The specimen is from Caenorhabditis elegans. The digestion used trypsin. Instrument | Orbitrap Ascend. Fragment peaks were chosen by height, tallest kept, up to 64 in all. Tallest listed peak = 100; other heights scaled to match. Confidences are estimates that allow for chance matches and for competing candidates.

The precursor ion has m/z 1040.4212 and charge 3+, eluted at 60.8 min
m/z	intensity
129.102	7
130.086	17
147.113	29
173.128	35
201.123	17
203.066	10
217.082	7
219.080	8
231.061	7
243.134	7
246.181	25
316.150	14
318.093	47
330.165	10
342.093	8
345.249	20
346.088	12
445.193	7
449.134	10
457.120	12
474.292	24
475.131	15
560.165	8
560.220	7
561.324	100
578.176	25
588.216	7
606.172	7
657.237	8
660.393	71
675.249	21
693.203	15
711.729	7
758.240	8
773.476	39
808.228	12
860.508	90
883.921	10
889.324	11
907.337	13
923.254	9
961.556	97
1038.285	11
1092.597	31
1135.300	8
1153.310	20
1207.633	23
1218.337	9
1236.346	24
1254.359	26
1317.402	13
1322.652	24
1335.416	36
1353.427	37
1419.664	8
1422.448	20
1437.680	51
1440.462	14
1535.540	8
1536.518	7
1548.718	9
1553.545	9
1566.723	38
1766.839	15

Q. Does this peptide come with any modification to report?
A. No reportable modification.

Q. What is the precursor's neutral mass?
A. With 1.00728 as the proton mass, (m/z − 1.00728) × 3 = 3118.242 Da.

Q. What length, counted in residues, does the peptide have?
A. Number of residues: 28.

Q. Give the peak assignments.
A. {"y1": 147.113, "y2": 246.181, "y3": 345.249, "y3++": 173.128, "y4": 474.292, "y5": 561.324, "y6": 660.393, "y7": 773.476, "y8": 860.508, "y9": 961.556, "y10": 1092.597, "y11": 1207.633, "y12": 1322.652, "y13": 1437.680, "y14": 1566.723, "y16": 1766.839, "y16++": 883.921, "b2": 203.066, "b3": 318.093, "b4": 449.134, "b5": 578.176, "b6": 693.203, "b7": 808.228, "b8": 923.254, "b9": 1038.285, "b10": 1153.310, "b11": 1254.359, "b12": 1353.427, "b13": 1440.462, "b14": 1553.545, "y1-H2O": 129.102, "y1-NH3": 130.086, "y13-H2O": 1419.664, "y14-H2O": 1548.718, "b5-H2O": 560.165, "b10-H2O": 1135.300, "b11-H2O": 1236.346, "b12-H2O": 1335.416, "b13-H2O": 1422.448, "b14-H2O": 1535.540, "internal TV": 201.123, "internal DT": 217.082, "internal DD": 231.061, "internal LE": 243.134, "internal DTV": 316.150, "internal SLE": 330.165, "internal DDD": 346.088, "internal SLED": 445.193, "internal EDDD": 475.131}

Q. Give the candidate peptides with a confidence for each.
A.
#1 SDDMEDDDDDTVSLEDDDMTSLVSEVVK (secure)

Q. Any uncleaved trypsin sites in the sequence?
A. None.